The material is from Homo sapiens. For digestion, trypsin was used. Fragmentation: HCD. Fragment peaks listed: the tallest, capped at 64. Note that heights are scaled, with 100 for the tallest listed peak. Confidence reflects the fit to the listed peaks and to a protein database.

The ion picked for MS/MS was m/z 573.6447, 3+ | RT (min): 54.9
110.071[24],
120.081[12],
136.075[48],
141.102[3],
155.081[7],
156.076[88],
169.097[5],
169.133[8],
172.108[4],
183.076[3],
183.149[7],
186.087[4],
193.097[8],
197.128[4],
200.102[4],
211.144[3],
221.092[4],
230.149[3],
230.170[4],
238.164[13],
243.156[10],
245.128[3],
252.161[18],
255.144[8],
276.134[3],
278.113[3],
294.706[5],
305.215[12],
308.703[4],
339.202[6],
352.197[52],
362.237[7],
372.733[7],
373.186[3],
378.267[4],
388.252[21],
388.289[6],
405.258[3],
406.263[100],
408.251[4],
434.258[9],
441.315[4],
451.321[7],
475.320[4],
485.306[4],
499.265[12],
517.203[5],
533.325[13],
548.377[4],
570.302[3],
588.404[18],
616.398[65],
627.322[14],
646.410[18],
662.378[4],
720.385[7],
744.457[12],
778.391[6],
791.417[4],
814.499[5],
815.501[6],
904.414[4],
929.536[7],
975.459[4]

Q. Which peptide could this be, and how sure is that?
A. [TMTpro]-TPIQAGGYGAFPVH
P(correct): 99%

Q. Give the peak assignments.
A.
m/z 156.076: y1+ +H
m/z 255.144: y2+ +V
m/z 352.197: y3+ +P
m/z 499.265: y4+ +F
m/z 570.302: y5+ +A
m/z 627.322: y6+ +G
m/z 975.459: y10+
m/z 406.263: b1+ +[TMTpro]-T
m/z 616.398: b3+ +PI
m/z 744.457: b4+ +Q
m/z 815.501: b5+ +A
m/z 929.536: b7+ +GG
m/z 485.306: b2-H2O+
m/z 378.267: a1+
m/z 475.320: a2+
m/z 588.404: a3+
m/z 169.133: PV-CO internal
m/z 172.108: QA-CO internal
m/z 183.149: PI-CO internal
m/z 186.087: AGG internal
m/z 193.097: GY-CO internal
m/z 197.128: PV internal
m/z 200.102: QA internal
m/z 211.144: PI internal
m/z 221.092: GY internal
m/z 245.128: FP internal
m/z 276.134: GAF internal
m/z 278.113: GGY internal
m/z 339.202: PIQ internal
m/z 373.186: GAFP internal
m/z 110.071: immonium H
m/z 120.081: immonium F
m/z 136.075: immonium Y
m/z 305.215: whole tag

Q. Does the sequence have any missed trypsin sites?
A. No, none.